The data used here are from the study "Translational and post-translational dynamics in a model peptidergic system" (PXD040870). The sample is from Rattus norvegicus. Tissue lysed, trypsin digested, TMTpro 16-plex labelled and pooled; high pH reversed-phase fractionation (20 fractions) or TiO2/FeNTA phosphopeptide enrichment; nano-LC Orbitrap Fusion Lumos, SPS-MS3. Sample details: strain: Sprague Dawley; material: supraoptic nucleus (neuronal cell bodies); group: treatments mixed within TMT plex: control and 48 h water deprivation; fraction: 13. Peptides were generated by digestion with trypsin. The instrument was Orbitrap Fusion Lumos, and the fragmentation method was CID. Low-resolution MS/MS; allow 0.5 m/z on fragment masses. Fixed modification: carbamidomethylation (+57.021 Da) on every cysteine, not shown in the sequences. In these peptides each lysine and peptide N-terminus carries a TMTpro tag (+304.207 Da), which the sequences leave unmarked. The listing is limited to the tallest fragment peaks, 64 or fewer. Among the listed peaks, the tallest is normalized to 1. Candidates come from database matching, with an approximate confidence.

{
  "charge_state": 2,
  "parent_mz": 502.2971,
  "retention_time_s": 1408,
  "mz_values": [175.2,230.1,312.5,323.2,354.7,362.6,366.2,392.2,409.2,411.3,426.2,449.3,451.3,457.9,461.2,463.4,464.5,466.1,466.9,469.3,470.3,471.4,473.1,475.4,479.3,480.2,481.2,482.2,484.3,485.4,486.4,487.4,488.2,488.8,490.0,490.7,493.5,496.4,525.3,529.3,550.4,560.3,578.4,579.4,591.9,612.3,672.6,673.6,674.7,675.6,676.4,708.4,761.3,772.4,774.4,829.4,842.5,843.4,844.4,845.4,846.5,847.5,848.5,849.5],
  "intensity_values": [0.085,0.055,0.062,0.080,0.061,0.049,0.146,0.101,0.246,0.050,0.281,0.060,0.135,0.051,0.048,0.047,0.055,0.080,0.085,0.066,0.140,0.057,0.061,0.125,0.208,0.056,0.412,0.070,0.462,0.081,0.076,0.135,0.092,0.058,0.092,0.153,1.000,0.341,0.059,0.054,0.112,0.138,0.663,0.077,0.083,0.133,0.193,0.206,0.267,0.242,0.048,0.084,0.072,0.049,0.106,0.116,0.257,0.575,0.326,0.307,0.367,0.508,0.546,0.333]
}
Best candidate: SSVPPGR (very high, 99%)
Molecular formula: C37[13C]7H75N11[15N]2O13; Calculated monoisotopic mass: 1002.5783 Da; Intensity explained: 31%; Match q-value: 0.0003; Neutral mass: 1002.580 Da
Peak labels: {"493.5": "precursor-H2O++", "578.4": "b3", "426.2": "y4", "409.2": "y4-NH3", "479.3": "b2", "560.3": "b3-H2O", "451.3": "a2", "612.3": "y6", "829.4": "b6", "550.4": "a3", "392.2": "b1", "175.2": "y1", "579.4": "b3 iso1", "525.3": "y5", "480.2": "b2 iso1", "772.4": "b5", "461.2": "b2-H2O"}